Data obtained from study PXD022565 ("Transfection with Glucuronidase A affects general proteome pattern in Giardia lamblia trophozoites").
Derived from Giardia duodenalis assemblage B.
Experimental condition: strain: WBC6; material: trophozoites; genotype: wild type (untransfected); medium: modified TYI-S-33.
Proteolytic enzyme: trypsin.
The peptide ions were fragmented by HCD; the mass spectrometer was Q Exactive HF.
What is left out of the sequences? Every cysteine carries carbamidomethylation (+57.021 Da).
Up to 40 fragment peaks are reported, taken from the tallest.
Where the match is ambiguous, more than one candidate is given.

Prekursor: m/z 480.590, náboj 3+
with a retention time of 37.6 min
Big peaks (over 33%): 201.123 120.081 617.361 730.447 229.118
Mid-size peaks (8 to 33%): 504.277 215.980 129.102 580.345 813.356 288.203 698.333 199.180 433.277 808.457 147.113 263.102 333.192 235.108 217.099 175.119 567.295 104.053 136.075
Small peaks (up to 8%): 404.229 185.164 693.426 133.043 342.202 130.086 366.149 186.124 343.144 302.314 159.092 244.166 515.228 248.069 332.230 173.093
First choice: CSITAVDIFTGKK (0.99)
Molecular formula: C63H106N16O20S; Theoretical neutral mass: 1438.7490 Da; Share of listed intensity explained: 31%; Bonds covered: 7 of 12; From protein: Eukaryotic translation initiation factor 5A (QR46_3766, A0A132NQC6); Species: Giardia duodenalis; Neutral mass: 1438.748 Da
Fragment matches:
| m/z | ion |
|---|---|
| 147.113 | y1 +K |
| 332.230 | y3 +GK |
| 433.277 | y4 +T |
| 580.345 | y5 +F |
| 693.426 | y6 +I |
| 808.457 | y7 +D |
| 248.069 | b2 +CS |
| 129.102 | y1-H2O |
| 130.086 | y1-NH3 |
| 343.144 | b3-H2O |
| 515.228 | b5-H2O |
| 133.043 | a1 |
| 120.081 | Imm-F |
Likely interfering peptide: FDMYAWK, 2+, precursor 480.72. Ions: b2 263.102, y2 333.192, y3 404.229, y4 567.295, y5 698.333, y6 813.356